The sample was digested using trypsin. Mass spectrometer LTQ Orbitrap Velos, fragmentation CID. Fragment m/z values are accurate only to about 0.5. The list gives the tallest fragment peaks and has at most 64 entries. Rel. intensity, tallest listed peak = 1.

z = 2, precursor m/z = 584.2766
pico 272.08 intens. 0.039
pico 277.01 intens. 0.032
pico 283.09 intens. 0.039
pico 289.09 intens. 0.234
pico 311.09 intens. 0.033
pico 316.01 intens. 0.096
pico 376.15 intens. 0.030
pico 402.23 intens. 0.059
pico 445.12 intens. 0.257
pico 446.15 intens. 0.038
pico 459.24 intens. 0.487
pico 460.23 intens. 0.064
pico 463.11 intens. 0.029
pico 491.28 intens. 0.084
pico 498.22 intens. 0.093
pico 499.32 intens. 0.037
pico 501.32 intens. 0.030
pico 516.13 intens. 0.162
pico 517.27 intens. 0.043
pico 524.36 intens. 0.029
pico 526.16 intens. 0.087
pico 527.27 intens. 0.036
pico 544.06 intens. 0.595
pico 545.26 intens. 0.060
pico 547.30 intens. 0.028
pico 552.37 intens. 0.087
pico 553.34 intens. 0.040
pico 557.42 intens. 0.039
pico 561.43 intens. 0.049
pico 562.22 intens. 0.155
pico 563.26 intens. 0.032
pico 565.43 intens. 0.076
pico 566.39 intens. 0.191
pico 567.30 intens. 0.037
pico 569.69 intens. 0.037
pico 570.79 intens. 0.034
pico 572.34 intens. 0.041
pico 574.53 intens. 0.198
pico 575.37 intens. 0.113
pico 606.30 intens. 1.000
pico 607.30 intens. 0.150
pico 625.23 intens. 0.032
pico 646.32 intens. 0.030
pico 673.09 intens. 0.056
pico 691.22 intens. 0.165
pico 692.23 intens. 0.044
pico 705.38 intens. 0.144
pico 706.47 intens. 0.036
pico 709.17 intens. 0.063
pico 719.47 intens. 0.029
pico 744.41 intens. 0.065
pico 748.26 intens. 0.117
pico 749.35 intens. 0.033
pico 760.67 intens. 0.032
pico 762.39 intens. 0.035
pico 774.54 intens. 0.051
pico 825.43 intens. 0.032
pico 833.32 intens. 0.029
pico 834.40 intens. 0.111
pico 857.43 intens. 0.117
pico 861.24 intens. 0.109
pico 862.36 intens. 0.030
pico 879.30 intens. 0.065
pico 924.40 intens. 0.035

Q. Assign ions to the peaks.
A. y2 289.09; y3 402.23; y4 459.24; y5 606.30; y6 705.38; y7 834.40; y8²⁺ 491.28; b4 463.11; b5 562.22; b6 709.17; b8 879.30; y2-NH3 272.08; b3-H2O 316.01; b4-H2O 445.12; b6-H2O 691.22; b7-H2O 748.26; b4-H2O iso1 446.15; y4 iso1 460.23; b5 iso1 563.26; y5 iso1 607.30; b6-H2O iso1 692.23; y6 iso1 706.47; b7-H2O iso1 749.35

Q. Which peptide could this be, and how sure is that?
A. EGM[Oxidation]EVFGINR (confident)

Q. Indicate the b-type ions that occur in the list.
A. b4, b5, b6 and b8.

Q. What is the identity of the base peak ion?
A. It is y5 at m/z 606.30: the last 5 residues (FGINR), charge 1+.

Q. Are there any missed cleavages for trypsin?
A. The peptide contains none.

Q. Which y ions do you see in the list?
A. y2, y3, y4, y5, y6, y7 and y8.